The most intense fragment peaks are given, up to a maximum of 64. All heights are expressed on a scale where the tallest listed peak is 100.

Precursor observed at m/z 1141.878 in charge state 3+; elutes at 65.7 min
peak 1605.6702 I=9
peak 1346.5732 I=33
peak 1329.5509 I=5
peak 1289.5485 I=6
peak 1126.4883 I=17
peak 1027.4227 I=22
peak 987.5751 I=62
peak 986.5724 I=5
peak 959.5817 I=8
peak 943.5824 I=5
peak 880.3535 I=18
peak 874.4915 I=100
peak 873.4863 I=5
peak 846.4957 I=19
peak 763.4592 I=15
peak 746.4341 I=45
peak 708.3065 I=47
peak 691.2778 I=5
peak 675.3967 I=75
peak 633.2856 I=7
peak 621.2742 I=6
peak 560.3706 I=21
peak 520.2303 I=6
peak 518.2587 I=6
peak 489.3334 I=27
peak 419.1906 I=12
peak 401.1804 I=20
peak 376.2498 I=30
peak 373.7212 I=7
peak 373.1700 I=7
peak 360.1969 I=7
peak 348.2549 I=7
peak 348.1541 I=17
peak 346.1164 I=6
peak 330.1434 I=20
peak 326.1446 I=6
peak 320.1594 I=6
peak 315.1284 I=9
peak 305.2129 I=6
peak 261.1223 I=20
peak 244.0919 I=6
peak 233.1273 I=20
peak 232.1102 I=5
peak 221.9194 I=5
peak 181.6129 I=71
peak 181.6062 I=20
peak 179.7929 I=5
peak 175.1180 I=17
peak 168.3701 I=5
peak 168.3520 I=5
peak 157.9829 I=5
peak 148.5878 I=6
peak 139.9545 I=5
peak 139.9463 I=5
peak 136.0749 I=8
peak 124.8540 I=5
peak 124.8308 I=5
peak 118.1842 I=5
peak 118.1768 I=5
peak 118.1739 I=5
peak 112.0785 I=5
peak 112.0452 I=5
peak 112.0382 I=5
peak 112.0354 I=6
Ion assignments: b6 (874.4915), b4 (675.3967), b7 (987.5751), y6 (708.3065), b5 (746.4341), y12 (1346.5732), b1 (376.2498), b2 (489.3334), y9 (1027.4227), b3 (560.3706), internal-PY-CO (233.1273), internal-PY (261.1223), internal-PYS-H2O (330.1434), a6 (846.4957), y8 (880.3535), y10 (1126.4883), y1 (175.1180), internal-PYS (348.1541), internal-PYSA (419.1906), y14 (1605.6702), internal-DAQ (315.1284), immonium Y (136.0749), a7 (959.5817), a1 (348.2549), internal-PYSAVD (633.2856), internal-SAVD (373.1700), y3 (360.1969), y11 (1289.5485), internal-C(cam)GQ (346.1164), internal-VGY (320.1594), cleaved tag (305.2129), internal-DQ (244.0919), internal-PYSAV (518.2587), y5 (621.2742), y4 (520.2303), y12-NH3 (1329.5509), y6-NH3 (691.2778)
Candidate peptides:
1) (tmtpro)-ALADAQIPYSAVDQAC(cam)VGYVFGDSTC(cam)GQR (confidence 0.99)
Elemental formula: C141[13C]7H228N38[15N]2O49S2
Bonds covered: 18 of 28
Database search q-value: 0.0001
From protein: Sterol carrier protein 2 (SCP2, P22307)
Organism: Homo sapiens
Residues the ladder does not order: P8-A15, C16-V17, G22-D23, G27-Q28

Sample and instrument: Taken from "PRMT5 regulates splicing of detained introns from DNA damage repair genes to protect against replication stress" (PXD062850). Sampled organism(s): Homo sapiens. The study asks why Merkel cell carcinoma cells are sensitive to PRMT5 inhibition. Cells were treated with a PRMT5 inhibitor for 4, 8 or 12 days and profiled by multiplexed TMT proteomics, alongside CRISPR screening and transcriptome analysis of detained intron splicing. Recorded for this sample: material: Merkel cell carcinoma cells. Proteins were proteolysed with trypsin. Note that the data were acquired on Orbitrap Eclipse with HCD fragmentation.